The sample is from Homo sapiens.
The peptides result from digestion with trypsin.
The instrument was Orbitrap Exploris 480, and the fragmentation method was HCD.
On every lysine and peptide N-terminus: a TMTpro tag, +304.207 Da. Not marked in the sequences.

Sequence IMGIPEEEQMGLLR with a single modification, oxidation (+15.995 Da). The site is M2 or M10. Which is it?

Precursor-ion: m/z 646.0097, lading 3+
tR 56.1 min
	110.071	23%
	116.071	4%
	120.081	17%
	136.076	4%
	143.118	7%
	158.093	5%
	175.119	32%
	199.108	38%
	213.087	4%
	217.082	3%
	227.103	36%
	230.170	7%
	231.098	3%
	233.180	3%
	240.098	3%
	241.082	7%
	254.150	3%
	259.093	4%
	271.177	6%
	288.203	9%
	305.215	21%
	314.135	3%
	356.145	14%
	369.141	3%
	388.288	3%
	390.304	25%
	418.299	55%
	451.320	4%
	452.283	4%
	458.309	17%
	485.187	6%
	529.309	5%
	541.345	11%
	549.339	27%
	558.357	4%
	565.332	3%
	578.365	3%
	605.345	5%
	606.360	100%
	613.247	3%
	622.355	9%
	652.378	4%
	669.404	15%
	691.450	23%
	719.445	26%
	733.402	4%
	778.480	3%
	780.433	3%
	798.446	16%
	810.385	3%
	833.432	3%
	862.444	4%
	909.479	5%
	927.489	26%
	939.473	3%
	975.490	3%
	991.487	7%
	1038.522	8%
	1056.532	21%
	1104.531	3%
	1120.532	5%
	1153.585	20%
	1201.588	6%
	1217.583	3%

Checked against b2 at 549.339, b3 at 606.360 and b4 at 719.445: M10 fits, no fit for M2. The site turns out to be M10: IMGIPEEEQM[Oxidation]GLLR.

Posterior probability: 0.99
Marked peaks: y1 = 175.119, y2 = 288.203, y4 = 458.309, y5 = 605.345, y6 = 733.402, y7 = 862.444, y8 = 991.487, y9 = 1120.532, y10 = 1217.583, b1 = 418.299, b2 = 549.339, b3 = 606.360, b4 = 719.445, y1-17 = 158.093, y2-17 = 271.177, y5-64 = 541.345, y6-64 = 669.404, y7-64 = 798.446, y8-64 = 927.489, y9-64 = 1056.532, y10-64 = 1153.585, a1 = 390.304, a3 = 578.365, a4 = 691.450, PE-28 internal = 199.108, PE internal = 227.103, EE-28 internal = 231.098, EE-18 internal = 241.082, EE internal = 259.093, PEE internal = 356.145, PEEE internal = 485.187, PEEEQ internal = 613.247, tag ion = 305.215